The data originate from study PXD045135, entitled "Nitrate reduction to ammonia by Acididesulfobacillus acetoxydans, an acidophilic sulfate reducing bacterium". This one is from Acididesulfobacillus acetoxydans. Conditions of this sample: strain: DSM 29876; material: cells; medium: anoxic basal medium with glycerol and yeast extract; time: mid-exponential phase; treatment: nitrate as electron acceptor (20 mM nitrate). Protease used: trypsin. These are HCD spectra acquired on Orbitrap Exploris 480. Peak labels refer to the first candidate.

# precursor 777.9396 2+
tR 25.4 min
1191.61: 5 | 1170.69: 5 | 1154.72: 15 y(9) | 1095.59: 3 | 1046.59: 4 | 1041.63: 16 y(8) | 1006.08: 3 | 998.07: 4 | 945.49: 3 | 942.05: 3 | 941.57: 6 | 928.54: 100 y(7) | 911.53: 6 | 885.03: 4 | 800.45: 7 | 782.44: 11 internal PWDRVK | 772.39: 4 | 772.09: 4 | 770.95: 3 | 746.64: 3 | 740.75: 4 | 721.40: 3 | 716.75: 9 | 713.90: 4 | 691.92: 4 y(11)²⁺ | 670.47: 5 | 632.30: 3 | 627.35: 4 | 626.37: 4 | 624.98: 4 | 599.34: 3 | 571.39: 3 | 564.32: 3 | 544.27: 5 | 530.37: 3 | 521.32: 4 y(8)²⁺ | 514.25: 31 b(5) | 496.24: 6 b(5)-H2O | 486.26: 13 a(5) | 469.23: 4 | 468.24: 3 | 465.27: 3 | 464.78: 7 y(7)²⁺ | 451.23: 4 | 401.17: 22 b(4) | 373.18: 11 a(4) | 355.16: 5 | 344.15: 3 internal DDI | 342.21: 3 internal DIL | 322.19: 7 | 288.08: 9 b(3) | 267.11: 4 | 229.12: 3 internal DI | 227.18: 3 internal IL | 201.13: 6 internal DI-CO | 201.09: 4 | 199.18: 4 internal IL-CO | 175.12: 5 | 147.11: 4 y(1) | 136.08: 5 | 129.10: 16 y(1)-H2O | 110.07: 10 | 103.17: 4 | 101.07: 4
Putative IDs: {"GDDILIPWDRVKK": "almost certain, 99%"}
Mods: none; Elemental formula: C71H115N19O20; Theoretical neutral mass: 1553.8566 Da; Precursor mass error: +5.2 ppm; Matched intensity: 61%; Cleavages seen: 6 of 12; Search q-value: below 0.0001; Species: Acididesulfobacillus acetoxydans; Observed mass: 1553.865 Da
Likely co-fragmented peptide: IAHEIVEKNKGTENVVLIGIR, 3+, precursor 778.12. Ions: 175.12 y(1), 322.19 b(3), 451.23 b(4), 564.32 b(5), 571.39 y(5), 670.47 y(6), 1170.69 y(11)